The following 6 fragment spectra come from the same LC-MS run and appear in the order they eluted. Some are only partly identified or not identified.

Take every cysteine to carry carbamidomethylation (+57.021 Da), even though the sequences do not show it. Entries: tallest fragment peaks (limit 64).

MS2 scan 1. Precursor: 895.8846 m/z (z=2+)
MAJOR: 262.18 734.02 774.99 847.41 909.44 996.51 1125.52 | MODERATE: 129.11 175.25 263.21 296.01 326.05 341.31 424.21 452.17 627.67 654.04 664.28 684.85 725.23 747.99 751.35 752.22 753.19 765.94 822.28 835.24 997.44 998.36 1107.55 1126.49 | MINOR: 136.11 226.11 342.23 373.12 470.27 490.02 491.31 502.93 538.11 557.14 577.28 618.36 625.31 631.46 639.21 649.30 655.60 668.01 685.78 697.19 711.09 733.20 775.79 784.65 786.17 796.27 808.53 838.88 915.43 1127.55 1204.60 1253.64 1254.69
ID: SGT[Phospho]PDKESSASSSLDSR, moderate, 75%; alternatively S[Phospho]GTPDKESSASSSLDSR, very low, 20%
The fragments leave the site open.
Peak identities (first sequence): y1 (175.25), y2 (262.18), b3 (326.05), b5 (538.11), y5 (577.28), y12-18^2 (618.36), y12^2 (627.67), b6-17 (649.30), y6 (664.28), y13^2 (684.85), b7-98 (697.19), y7 (751.35), y15-98^2 (774.99), y8 (822.28), y9 (909.44), y10 (996.51), y10 M+1 (997.44), y11-18 (1107.55), y11 (1125.52), y11 M+1 (1126.49), y12 (1253.64)

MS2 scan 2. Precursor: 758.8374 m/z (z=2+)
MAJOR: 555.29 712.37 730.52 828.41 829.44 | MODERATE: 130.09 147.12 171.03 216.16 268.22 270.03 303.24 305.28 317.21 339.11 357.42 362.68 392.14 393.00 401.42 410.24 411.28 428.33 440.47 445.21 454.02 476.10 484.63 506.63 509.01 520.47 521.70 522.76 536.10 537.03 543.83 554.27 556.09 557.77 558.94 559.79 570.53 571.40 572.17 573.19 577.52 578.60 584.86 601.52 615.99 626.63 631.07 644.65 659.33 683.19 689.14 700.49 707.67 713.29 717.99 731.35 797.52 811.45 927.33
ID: EGSTNTVPATSASS[Phospho]K, low, 45%; alternatively EGSTNTVPATS[Phospho]ASSK, very low, 25%; alternatively EGSTNTVPATSAS[Phospho]SK, very low, 15%; alternatively EGSTNTVPAT[Phospho]SASSK, very low, 10%
The fragments leave the site open.
Peak identities (first sequence): y1-17 (130.09), y1 (147.12), y2-98 (216.16), y3-98 (303.24), b6-18 or y11^2 (572.17), y8-98 (730.52), y8 (828.41), y9 (927.33)

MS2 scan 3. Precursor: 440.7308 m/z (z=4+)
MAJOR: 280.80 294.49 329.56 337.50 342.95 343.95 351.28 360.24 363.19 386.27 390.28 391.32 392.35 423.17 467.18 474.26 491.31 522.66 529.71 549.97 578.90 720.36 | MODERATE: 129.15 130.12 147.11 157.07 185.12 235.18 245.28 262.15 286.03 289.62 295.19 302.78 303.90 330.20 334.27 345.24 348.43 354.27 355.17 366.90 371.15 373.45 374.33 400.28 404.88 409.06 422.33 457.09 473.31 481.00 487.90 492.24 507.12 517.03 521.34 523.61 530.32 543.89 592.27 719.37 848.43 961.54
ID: LAGRS[Phospho]PHLEDLTSRK, very high, 99%
PTMs: phosphorylation on S5 | Calculated monoisotopic mass: 1758.8778 Da | Stretches of unproven order: L1-A2, R4-P6, S13-R14
Peak identities: y1-18 (129.15), y1 (147.11), a2 (157.07), b2 (185.12), y5^2 (302.78), b7-98^2 (351.28), y6^2 (360.24), b10^3 (386.27), y3 (390.28), b7^2 (400.28), b8^2 (457.09), b5-98 (467.18), y4-18 (473.31), y4 (491.31), y4 M+1 (492.24), y12^3 (507.12), b9^2 (521.34), b10-98^2 (529.71), y9^2 (549.97), b10^2 (578.90), y6 (719.37), y7 (848.43), y8 (961.54)

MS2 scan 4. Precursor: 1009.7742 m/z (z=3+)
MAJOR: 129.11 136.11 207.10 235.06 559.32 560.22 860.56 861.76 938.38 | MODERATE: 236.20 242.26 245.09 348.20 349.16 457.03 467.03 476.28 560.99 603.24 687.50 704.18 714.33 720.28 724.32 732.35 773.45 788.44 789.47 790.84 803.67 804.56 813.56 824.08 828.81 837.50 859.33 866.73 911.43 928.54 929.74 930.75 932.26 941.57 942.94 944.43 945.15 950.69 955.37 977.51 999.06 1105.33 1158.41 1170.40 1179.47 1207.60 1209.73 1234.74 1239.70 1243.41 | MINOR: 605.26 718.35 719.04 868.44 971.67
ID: AYIKEDDDEKPQS[Phospho]GDETS[Phospho]ATKPLSSR, moderate, 80%; alternatively AYIKEDDDEKPQS[Phospho]GDET[Phospho]SATKPLSSR, very low, 10%; alternatively AYIKEDDDEKPQS[Phospho]GDETSAT[Phospho]KPLSSR, very low, 5%
The fragments leave the site open.
Peak identities (first sequence): imm. Y (136.11), a2 (207.10), b2 (235.06), y2-17 (245.09), b3 (348.20), y3 (349.16), b4 (476.28), y5 (559.32), y5 M+1 (560.22), b5 (605.26), y6 (687.50), b6 (720.28), y7 (788.44), y15-98^2 (813.56), b14^2 (828.81), b15-98^2 (837.50), y8 (859.33), y9-98 (928.54), parent-98^3 (977.51), b10 (1207.60), b22-98^2 or b21^2 (1234.74)

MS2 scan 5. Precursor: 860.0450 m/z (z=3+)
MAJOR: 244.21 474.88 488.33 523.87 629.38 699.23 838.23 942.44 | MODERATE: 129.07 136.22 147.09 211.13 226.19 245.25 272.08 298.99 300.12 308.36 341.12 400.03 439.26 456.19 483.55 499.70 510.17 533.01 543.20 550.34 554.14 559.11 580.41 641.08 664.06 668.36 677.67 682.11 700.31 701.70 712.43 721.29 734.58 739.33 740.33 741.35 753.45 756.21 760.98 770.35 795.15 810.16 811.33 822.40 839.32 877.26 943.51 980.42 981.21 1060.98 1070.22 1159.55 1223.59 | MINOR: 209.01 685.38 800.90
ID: RDS[Phospho]DNAVHAAAS[Phospho]PLAPSNTPSDPK, very high, 99%
PTMs: phosphorylation on S3 and phosphorylation on S12 | Calculated monoisotopic mass: 2577.0898 Da | Stretches of unproven order: R1-D2, S3-D4, A10-S12, P13-A15, P16-T19, P20-D22
Peak identities: a1 or y1-18 (129.07), y1 (147.09), y2-18 (226.19), y2 (244.21), b2 (272.08), b3-98 or y3-18 (341.12), b3 or b8-98^2 (439.26), b4-98 (456.19), b9-98^2 (474.88), b8^2 (488.33), b10-98^2 (510.17), b9^2 (523.87), y5 (543.20), b4 (554.14), b12-98^2 (629.38), b5 (668.36), b6-18 (721.29), b14-98^2 (734.58), b6 (739.33), b7-98 or y7-18 (740.33), y16-98^2 (753.45), b7 (838.23), b7 M+1 (839.32), b8-98 (877.26), y9 (942.44), y9 M+1 (943.51), y12 (1223.59)

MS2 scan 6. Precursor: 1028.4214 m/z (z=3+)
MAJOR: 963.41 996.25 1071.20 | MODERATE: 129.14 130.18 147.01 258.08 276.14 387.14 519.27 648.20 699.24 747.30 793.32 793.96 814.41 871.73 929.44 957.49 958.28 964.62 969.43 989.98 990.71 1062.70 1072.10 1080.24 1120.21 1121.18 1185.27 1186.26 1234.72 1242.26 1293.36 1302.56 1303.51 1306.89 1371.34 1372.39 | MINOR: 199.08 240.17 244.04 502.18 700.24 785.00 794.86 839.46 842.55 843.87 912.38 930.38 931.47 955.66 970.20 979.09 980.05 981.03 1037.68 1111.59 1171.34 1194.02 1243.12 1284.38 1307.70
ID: MLDRNS[Phospho]DDEEDGRVQTLS[Phospho]DVENEEK, moderate, 70%; alternatively MLDRNS[Phospho]DDEEDGRVQT[Phospho]LSDVENEEK, very low, 25%
The fragments leave the site open.
Peak identities (first sequence): y1-18 (129.14), y1 (147.01), y2-18 (258.08), y2 (276.14), y3-18 (387.14), y4-17 (502.18), y4 (519.27), y5 (648.20), b6-98 (699.24), b6-98 M+1 (700.24), y6 (747.30), y14-98^2 (793.32), y14^2 (842.55), b7 (912.38), b8-98 (929.44), b8-98 M+1 (930.38), y8-98 (931.47), y17-98^2 or b24^3 (980.05), parent-98^3 (996.25), y18-98^2 (1037.68), b18-98^2 (1062.70), b18^2 (1111.59), b19-98^2 (1120.21), y21^2 (1284.38), b11-98 (1302.56), b11-98 M+1 (1303.51), y11 or y23-98^2 (1371.34)

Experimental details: The sample originates from Saccharomyces cerevisiae. The study examines how the TORC1 regulators Ait1, Gcn2 and SEAC/GATOR tune TORC1 signalling in budding yeast as cells shift from glutamine to proline medium and then to complete nitrogen starvation. Phosphoproteomics, with total protein measured from the enrichment flow-through, is compared across mutant strains and nitrogen conditions. Proteins reduced/alkylated (TCEP, iodoacetamide), digested with LysC then trypsin, C18 desalted, phosphopeptides enriched with Ti(IV)-IMAC (flow-through kept for total protein); label-free LC-MS/MS on Orbitrap Fusion Lumos. For digestion, trypsin was used. Instrument of acquisition: Orbitrap Fusion Lumos. Fragment m/z values are accurate only to about 0.5.